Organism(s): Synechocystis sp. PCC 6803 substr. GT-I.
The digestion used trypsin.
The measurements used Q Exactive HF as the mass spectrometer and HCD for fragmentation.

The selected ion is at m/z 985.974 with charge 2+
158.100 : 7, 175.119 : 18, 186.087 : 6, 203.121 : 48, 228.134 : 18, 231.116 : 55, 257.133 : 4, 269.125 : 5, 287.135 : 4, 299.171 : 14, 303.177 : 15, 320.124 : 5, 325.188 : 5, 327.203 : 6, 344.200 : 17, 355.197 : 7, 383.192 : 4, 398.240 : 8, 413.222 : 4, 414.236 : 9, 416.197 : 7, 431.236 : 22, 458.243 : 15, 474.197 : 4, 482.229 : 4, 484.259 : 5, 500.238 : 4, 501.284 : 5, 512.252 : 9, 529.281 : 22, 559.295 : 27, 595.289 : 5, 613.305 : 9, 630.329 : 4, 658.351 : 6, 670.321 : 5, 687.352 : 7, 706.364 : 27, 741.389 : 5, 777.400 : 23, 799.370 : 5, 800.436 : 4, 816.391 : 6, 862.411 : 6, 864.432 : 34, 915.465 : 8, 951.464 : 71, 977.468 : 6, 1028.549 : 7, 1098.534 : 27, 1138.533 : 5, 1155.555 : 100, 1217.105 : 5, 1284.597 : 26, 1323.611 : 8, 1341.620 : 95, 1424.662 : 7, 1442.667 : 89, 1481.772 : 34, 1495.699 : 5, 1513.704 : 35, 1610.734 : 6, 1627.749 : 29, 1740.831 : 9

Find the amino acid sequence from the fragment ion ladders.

With m/z 985.974 and charge 2+, the precursor has a neutral mass of 1969.933 Da.

Reading the y ions from the C-terminus, with water plus a proton (19.018) as the start:
y1 175.119: +156.101 = R
y2 303.177: +128.058 = Q
y3 431.236: +128.059 = Q
y4 559.295: +128.059 = Q
y5 706.364: +147.069 = F
y6 777.400: +71.036 = A
y7 864.432: +87.032 = S
y8 951.464: +87.032 = S
y9 1098.534: +147.070 = F
y10 1155.555: +57.021 = G
y11 1284.597: +129.042 = E
y12 1341.620: +57.023 = G
y13 1442.667: +101.047 = T
y14 1513.704: +71.037 = A
y15 1627.749: +114.045 = N
y16 1740.831: +113.082 = L/I
From the last y ion to the intact peptide (MH+): 230.11 = a gap (could be E + T, or M + V, in either order)

b series (read from the N-terminus; start 1.007, a proton):
b2 231.116: +230.109 = a gap (could be E + T, or M + V, in either order)
b3 344.200: +113.084 = L/I
b4 458.243: +114.043 = N
b5 529.281: +71.038 = A
b6 630.329: +101.048 = T
b7 687.352: +57.023 = G
b8 816.391: +129.039 = E

Sequence with mass gaps: {230.109}LNATGEGFSSAFQQQR. Each L may be isoleucine.

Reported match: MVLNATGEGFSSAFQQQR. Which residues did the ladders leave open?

- MV: calculated 230.109, observed 230.109
The peptide's calculated mass is 1969.932 Da.

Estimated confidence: near certain
Fragment ions: y10 1155.555; y12 1341.620; y13 1442.667; y8 951.464; b2 231.116; a2 203.121; y14 1513.704; y7 864.432; y15 1627.749; y5 706.364; y4 559.295; y9 1098.534; y11 1284.597; y6 777.400; b5 529.281; y3 431.236; int LN 228.134; y1 175.119; b3 344.200; y2 303.177; b4 458.243; int LNA 299.171; y16 1740.831; b5-NH3 512.252; b6-NH3 613.305; int VLNA 398.240; y12-H2O 1323.611; b7 687.352; y13-H2O 1424.662; b8 816.391; y15-NH3 1610.734; int NA 186.087; precursor-NH3^2 977.468; int VLN 327.203; y16-NH3^2 862.411; b8-NH3 799.370; b7-NH3 670.321; y10-NH3 1138.533; y14-H2O 1495.699; a5 501.284; int NAT-H2O 269.125; b6 630.329; int NAT 287.135